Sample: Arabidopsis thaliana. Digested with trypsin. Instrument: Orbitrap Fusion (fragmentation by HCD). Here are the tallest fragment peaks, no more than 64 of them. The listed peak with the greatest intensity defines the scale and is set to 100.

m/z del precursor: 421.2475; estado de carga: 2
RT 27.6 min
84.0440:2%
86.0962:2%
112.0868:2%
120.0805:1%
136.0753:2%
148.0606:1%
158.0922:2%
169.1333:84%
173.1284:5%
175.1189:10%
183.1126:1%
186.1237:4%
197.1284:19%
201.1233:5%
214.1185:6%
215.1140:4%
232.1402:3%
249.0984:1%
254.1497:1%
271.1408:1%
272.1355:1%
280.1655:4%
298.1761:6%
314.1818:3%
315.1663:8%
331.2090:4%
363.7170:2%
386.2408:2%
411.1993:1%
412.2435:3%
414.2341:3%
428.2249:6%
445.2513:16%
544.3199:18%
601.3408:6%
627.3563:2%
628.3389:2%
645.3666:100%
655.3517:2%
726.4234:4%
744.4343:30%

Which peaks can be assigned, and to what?
175.12 y1 +R | 232.14 y2 +G | 331.21 y3 +V | 445.25 y4 +N | 544.32 y5 +V | 645.37 y6 +T | 744.43 y7 +V | 197.13 b2 +PV | 298.18 b3 +T | 158.09 y1-NH3 | 215.11 y2-NH3 | 314.18 y3-NH3 | 428.22 y4-NH3 | 627.36 y6-H2O | 628.34 y6-NH3 | 726.42 y7-H2O | 363.72 y7-H2O^2+ | 280.17 b3-H2O | 169.13 a2 | 412.24 p-H2O^2+ | 173.13 int. VT-CO | 183.11 int. VT-H2O | 186.12 int. VN-CO | 201.12 int. VT | 214.12 int. VN | 271.14 int. NVG | 315.17 int. TVN | 414.23 int. VTVN | 112.09 imm R-NH3

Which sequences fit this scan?
PVTVNVGR
Certainty: 0.99
Could also be: n/a

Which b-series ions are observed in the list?
b2 and b3.

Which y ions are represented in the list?
y1, y2, y3, y4, y5, y6 and y7.